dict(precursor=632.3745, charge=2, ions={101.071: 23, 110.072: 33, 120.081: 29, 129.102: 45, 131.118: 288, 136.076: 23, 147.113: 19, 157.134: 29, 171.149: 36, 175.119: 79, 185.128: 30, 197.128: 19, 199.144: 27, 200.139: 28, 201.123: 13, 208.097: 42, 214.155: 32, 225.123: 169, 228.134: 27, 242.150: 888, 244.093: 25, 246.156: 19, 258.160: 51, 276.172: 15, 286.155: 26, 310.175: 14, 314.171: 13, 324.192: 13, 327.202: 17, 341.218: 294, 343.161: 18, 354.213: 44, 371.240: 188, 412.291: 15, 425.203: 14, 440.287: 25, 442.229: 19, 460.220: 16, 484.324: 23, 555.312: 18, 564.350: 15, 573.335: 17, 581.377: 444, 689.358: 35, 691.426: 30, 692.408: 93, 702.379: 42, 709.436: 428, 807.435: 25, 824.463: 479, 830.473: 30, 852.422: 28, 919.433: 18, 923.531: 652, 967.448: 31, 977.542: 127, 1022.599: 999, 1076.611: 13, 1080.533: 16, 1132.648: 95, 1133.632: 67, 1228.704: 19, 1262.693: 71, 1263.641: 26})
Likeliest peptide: LQVVDQPLPVR (confident)
Molecular formula: C57H98N16O16
Monoisotopic mass: 1262.7347 Da
Explained intensity: 82%
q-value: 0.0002
Protein match: Fatty acid synthase (FASN, P49327)
Species: Homo sapiens
Neutral mass: 1262.734 Da
What each peak is:
175.119 y1
371.240 y3
484.324 y4
581.377 y5
709.436 y6
824.463 y7
923.531 y8
1022.599 y9
242.150 b2
341.218 b3
440.287 b4
555.312 b5
354.213 y3-NH3
564.350 y5-NH3
692.408 y6-NH3
807.435 y7-NH3
1132.648 y10-H2O
1133.632 y10-NH3
225.123 b2-NH3
324.192 b3-NH3
214.155 a2
412.291 a4
171.149 int VV-CO
197.128 int PV
199.144 int VV
200.139 int QV-CO
228.134 int QV
244.093 int DQ
314.171 int VVD
327.202 int QVV
343.161 int VDQ
442.229 int QVVD
101.071 imm Q

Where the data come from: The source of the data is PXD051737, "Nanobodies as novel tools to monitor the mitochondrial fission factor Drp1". The sample was sourced from Homo sapiens. Conditions of this sample: strain: HEK293; material: cell lysate pull-down (bound fraction); extract: nanotrap immunoprecipitation. The protease used was trypsin. Instrument: Q Exactive HF. Where isotope peaks gave a fragment's charge, it was converted to its singly charged m/z.